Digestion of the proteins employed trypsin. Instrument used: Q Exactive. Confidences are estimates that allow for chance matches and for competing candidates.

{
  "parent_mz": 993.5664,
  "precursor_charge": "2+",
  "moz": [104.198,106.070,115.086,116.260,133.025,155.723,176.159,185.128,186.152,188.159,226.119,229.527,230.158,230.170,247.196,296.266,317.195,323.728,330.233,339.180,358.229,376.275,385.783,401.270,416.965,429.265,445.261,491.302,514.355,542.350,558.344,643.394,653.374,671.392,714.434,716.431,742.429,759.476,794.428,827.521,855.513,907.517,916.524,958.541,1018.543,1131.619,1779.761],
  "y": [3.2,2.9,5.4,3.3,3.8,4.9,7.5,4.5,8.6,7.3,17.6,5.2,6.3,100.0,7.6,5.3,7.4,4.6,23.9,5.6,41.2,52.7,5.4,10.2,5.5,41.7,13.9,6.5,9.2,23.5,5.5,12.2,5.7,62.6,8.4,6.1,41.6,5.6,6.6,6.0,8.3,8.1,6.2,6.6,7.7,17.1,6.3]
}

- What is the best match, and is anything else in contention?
  [TMT6plex]-QALEALPQLSSGADK[TMT6plex]
Confidence in the match: very high
Other possibilities: none

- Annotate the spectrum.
  376.28 y1, 491.30 y2, 1131.62 y9, 358.23 b1, 429.27 b2, 542.35 b3, 671.39 b4, 742.43 b5, 855.51 b6, 330.23 a1, 401.27 a2, 514.36 a3, 643.39 a4, 714.43 a5, 827.52 a6, 185.13 int AL, 226.12 int PQ, 230.17 tag ion

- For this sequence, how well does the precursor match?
  Theoretical m/z 993.5672; mass error -0.8 ppm.